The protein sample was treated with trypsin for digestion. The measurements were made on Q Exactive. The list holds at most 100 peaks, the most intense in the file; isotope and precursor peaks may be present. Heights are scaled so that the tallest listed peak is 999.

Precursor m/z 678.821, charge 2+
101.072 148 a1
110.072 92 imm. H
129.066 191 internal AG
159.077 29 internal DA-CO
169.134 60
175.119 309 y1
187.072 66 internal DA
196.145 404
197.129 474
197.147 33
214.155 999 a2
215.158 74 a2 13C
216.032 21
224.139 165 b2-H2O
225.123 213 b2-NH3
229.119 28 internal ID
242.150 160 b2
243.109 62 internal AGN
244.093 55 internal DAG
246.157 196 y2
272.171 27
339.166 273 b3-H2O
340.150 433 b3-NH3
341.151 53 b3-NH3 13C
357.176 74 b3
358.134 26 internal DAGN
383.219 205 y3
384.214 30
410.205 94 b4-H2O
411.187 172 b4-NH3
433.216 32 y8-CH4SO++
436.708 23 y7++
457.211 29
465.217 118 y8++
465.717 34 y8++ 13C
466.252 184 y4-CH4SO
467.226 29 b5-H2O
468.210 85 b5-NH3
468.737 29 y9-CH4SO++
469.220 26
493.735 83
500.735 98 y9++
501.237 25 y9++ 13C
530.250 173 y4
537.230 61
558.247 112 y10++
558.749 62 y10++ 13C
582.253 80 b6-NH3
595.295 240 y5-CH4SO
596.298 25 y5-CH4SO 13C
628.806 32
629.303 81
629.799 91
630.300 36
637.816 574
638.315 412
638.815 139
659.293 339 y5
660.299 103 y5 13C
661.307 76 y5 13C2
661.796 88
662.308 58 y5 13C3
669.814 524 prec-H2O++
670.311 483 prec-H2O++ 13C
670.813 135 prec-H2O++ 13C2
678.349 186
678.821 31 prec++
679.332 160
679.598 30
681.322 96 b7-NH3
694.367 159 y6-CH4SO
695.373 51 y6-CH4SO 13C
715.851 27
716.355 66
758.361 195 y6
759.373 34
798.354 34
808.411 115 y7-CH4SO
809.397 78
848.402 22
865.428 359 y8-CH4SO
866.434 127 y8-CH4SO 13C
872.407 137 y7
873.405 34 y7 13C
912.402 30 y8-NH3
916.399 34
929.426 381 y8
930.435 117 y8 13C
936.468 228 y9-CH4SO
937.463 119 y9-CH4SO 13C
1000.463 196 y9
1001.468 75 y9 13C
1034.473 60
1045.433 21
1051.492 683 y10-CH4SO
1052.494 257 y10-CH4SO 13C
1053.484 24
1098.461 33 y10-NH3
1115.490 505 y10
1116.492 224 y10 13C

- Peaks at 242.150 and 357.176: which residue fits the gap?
  The distance between the peaks is 115.026, which fits the residue mass of aspartate (D), 115.027.

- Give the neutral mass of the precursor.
  Multiplying (m/z − 1.00728) by 2 gives a neutral mass of 1355.627 Da.

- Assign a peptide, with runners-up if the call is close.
  QIDAGNVEM[Oxidation]HAR, very high